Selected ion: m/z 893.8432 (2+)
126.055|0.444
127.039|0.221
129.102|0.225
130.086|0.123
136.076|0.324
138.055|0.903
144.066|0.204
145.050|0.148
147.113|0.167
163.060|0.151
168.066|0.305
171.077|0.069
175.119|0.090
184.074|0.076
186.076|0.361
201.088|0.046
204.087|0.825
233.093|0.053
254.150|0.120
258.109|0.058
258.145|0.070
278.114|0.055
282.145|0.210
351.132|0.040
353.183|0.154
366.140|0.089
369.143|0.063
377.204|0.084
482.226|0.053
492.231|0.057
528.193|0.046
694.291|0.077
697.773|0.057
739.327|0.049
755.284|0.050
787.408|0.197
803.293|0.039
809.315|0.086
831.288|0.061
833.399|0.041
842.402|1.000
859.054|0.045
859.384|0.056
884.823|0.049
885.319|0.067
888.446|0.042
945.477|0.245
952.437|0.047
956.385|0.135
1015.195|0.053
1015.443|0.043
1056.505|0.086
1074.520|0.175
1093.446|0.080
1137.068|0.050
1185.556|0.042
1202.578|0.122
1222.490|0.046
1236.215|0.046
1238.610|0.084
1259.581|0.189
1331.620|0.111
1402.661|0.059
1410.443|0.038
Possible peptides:
- YNDGDEHFDSDDTEK, probability 0.99
PTMs: none; Error: +6.5 ppm; Intensity explained: 19%; Source protein: Sericin 2 (Ser2, D2WL76); Measured neutral mass: 1785.672 Da; Residues whose order the peaks leave open: Y1-N2, G4-D5, S10-D11, T13-E14
Peak identities: {"y(1)-H2O": 129.102, "y(1)-NH3": 130.086, "imm. Y": 136.076, "y(1)": 147.113, "y(2)-H2O": 258.145, "b(2)": 278.114, "y(3)": 377.204, "y(4)": 492.231, "y(6)": 694.291, "y(12)^2": 697.773, "y(13)^2": 755.284, "a(7)": 803.293, "y(7)": 809.315, "b(7)": 831.288, "prec-NH3^2": 885.319, "y(8)": 956.385, "y(9)": 1093.446, "y(10)": 1222.490}

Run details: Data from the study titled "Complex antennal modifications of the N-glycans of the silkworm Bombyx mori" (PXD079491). The sample was taken from Bombyx mori. The study characterises the N-glycome and N-glycoproteome of the silkworm Bombyx mori larvae and pupae, including virus-susceptible and virus-resistant strains, and finds glucuronylated and phosphorylcholine-modified glycans. The deposited run is a HILIC-enriched tryptic glycopeptide sample used to identify which proteins carry these glycans. Experimental condition: extract: HILIC glycopeptide enrichment, trypsin in-solution digest. Cleaved with trypsin. MS2 spectra: HCD, acquired on Q Exactive HF.